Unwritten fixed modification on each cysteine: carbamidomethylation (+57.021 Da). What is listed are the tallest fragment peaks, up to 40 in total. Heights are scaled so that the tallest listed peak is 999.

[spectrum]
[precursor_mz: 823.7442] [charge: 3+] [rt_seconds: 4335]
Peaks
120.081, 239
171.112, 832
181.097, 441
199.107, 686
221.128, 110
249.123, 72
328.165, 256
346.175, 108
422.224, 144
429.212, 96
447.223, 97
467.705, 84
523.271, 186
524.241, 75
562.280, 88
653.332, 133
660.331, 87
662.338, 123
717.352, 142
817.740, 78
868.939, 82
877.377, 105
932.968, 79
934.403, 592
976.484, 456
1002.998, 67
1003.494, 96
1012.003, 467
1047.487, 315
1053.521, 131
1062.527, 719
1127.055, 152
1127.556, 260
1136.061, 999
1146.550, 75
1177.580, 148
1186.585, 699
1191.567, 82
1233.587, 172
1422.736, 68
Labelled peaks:
422.224 → y4+
523.271 → y5+
660.331 → y6+
717.352 → y7+
877.377 → y8+
934.403 → y9+
467.705 → y9++
1047.487 → y10+
1146.550 → y11+
1233.587 → y12+
868.939 → y16++
932.968 → y17++
976.484 → y18++
1012.003 → y19++
1062.527 → y20++
1136.061 → y21++
1186.585 → y22++
199.107 → b2+
346.175 → b3+
447.223 → b4+
562.280 → b10++
662.338 → b12++
1422.736 → b13+
1002.998 → y19-H2O++
1003.494 → y19-NH3++
1053.521 → y20-H2O++
1127.055 → y21-H2O++
1127.556 → y21-NH3++
1177.580 → y22-H2O++
181.097 → b2-H2O+
328.165 → b3-H2O+
429.212 → b4-H2O+
653.332 → b12-H2O++
171.112 → a2+
817.740 → prec-H2O+++
221.128 → TF-CO internal
249.123 → TF internal
120.081 → Imm-F
Possible sequences:
* PTFTASQYRALSVLGCGHTSSTK (confidence 0.99)
Calculated monoisotopic mass: 2468.2118 Da | Precursor error: -0.4 ppm | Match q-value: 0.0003 | Peptide ends: one end was not made by the enzyme | Order not fixed by the main ion series: Y8-A10, S20-K23

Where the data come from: The digesting enzyme was trypsin. MS/MS on Orbitrap Exploris 480, fragmentation by HCD.